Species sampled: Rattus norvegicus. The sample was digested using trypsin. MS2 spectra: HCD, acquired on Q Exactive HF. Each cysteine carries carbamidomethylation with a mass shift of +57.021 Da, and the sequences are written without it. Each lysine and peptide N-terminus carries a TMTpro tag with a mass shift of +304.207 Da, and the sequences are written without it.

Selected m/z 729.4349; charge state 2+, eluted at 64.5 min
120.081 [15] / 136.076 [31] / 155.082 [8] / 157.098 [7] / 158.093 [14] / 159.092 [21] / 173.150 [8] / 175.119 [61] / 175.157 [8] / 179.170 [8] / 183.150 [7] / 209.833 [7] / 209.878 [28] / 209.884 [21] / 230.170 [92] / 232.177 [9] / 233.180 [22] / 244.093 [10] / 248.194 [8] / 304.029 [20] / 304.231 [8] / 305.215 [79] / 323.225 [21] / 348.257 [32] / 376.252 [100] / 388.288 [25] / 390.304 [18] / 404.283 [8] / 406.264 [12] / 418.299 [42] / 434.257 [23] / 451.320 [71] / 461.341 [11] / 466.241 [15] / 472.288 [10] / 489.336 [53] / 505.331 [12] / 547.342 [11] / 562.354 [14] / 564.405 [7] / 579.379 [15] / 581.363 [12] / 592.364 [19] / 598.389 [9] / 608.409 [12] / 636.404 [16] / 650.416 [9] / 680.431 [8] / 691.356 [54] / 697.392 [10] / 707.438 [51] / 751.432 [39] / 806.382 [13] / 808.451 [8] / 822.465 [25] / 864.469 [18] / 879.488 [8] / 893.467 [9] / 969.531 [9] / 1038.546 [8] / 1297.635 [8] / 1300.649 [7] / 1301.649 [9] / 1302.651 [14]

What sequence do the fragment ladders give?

With a charge of 2+, the precursor at m/z 729.4349 amounts to 1456.855 Da as a neutral molecule.

y ladder as read from the C-terminus, with water plus a proton (19.018) as the base:
y1 451.320: +432.302 = K(+304.21)
y2 579.379: +128.059 = Q
y3 650.416: +71.037 = A
y4 707.438: +57.022 = G
y5 822.465: +115.027 = maybe D
y6 969.531: +147.066 = F
From: last y ion; to: whole peptide (MH+); difference: 488.33 = a gap that fits A + L/I, after taking off the terminal +304.21 (order open)

b ladder as read from the N-terminus, with a proton (1.007) as the base:
b1 376.252: +375.245 = A with the terminal +304.21
b2 489.336: +113.084 = L/I
b3 636.404: +147.068 = F
b4 751.432: +115.028 = maybe D
b5 808.451: +57.019 = G
b6 879.488: +71.037 = A
The last b ion falls 560.36 short of MH+ minus water, which corresponds to a gap that fits K(+304.21) + Q (order open)

So far the sequence reads ALF[gap 115.028]GAQK, with masses in place of the unread parts. Read L as L or I.

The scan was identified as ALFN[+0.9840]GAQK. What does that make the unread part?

115.028: N[+0.9840], 115.027 by calculation
Peptide mass: 1456.854 Da (calculated).

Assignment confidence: secure
Ions assigned: 120.081 immonium F; 244.093 internal N[+0.9840]GA; 305.215 whole tag; 348.257 a1; 376.252 b1; 451.320 y1; 461.341 a2; 489.336 b2; 562.354 y2-NH3; 579.379 y2; 608.409 a3; 636.404 b3; 650.416 y3; 707.438 y4; 751.432 b4; 808.451 b5; 822.465 y5; 879.488 b6; 969.531 y6